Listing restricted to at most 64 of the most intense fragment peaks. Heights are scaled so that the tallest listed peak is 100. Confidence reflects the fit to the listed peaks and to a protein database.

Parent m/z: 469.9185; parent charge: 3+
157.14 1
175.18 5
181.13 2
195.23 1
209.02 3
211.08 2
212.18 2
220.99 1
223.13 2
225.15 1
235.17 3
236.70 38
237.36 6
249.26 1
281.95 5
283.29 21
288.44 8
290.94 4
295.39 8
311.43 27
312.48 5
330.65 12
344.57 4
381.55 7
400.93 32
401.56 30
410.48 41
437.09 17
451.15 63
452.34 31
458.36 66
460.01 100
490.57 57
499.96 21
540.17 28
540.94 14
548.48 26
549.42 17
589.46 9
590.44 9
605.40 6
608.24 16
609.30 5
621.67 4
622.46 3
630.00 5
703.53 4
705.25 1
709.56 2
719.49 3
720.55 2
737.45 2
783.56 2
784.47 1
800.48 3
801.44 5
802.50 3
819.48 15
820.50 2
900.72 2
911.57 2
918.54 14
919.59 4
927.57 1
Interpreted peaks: y1 (175.18), a2 (283.29), y2 (288.44), y4++ (295.39), b2 (311.43), y6++ (400.93), b7++ or b3 (410.48), b8-H2O++ or y7++ (451.15), b8++ (460.01), y3 (490.57), y8++ (499.96), y4 (589.46), b5-H2O (590.44), b5 or b10-H2O++ (608.24), y5 (703.53), y6-NH3 (783.56), y6-NH3 13C (784.47), y6 (800.48), b7 (819.48), b7 13C (820.50), b8 (918.54), b8 13C (919.59)
Assignment: FYVPTPNVW[+15.9949]LR [likely, 75%]
Measured neutral mass: 1406.734 Da

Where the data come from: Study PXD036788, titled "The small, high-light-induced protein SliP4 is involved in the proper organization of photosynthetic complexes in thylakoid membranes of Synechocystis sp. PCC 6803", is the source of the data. organism=Synechocystis sp. PCC 6803. The peptides come from proteins digested with trypsin. The instrument was LTQ Orbitrap Velos. Fragments were measured at unit resolution, so match them within 0.5 m/z.